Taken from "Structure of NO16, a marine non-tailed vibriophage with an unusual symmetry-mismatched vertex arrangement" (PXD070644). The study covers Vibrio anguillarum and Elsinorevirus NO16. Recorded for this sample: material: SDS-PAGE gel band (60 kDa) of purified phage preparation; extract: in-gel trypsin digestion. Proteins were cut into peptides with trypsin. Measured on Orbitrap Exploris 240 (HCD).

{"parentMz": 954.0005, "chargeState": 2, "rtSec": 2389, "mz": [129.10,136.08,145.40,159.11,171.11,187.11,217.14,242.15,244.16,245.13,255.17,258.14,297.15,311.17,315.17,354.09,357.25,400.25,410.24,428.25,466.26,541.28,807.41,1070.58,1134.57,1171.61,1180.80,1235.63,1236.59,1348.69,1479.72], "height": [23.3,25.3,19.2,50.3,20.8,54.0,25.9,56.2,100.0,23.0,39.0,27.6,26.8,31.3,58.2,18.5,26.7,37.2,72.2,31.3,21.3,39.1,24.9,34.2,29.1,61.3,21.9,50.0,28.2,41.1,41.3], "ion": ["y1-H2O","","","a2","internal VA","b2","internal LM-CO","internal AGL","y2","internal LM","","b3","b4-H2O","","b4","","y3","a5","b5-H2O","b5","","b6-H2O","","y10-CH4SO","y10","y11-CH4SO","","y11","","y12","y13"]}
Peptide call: SVAGLMITTEAM[Oxidation]VTELPK 99%
PTMs: oxidation on M12; Molecular formula: C82H143N19O28S2; Calculated monoisotopic mass: 1905.9791 Da; Error: +3.8 ppm; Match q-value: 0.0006; Protein: Chaperonin GroEL (groL, A0ABD4KMS5); Location: 509-526; Cleavage: one end was not made by the enzyme; Stretches of unproven order: S1-V2, T9-E15, P17-K18